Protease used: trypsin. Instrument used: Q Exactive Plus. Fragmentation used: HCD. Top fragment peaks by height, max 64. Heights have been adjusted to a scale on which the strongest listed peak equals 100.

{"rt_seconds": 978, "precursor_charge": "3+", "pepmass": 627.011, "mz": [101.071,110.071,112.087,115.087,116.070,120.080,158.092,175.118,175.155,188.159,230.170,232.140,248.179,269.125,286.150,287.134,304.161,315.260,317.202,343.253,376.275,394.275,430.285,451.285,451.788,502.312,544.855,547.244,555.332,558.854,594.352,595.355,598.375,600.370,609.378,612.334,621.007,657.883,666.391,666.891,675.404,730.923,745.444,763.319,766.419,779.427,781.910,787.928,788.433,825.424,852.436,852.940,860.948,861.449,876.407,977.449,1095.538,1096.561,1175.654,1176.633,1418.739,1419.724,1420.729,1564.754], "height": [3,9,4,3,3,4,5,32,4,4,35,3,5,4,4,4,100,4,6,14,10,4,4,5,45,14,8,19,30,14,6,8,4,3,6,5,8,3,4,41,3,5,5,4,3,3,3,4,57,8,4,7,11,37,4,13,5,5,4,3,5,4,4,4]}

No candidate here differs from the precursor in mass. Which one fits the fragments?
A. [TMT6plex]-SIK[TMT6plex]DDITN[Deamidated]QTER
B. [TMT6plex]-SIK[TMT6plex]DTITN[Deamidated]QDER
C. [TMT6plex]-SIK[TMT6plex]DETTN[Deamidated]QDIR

B, namely [TMT6plex]-SIK[TMT6plex]DTITN[Deamidated]QDER.

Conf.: high, 99%
Annotated peaks: imm. Q (101.071), imm. R-NH3 (112.087), y1-NH3 (158.092), y1 (175.118), cleaved tag (230.170), y2-H2O (286.150), y2-NH3 (287.134), y2 (304.161), b1 (317.202), b3^2 (394.275), b2 (430.285), b4^2 (451.788), b5^2 (502.312), y4 (547.244), b6^2 (558.854), b7-H2O^2 (600.370), b7^2 (609.378), prec-H2O^3 (621.007), b8-H2O^2 (657.883), b8^2 (666.891), b9^2 (730.923), y6 (763.319), b10-H2O^2 (779.427), y11^2 (781.910), b10^2 (788.433), y7 (876.407), y8 (977.449)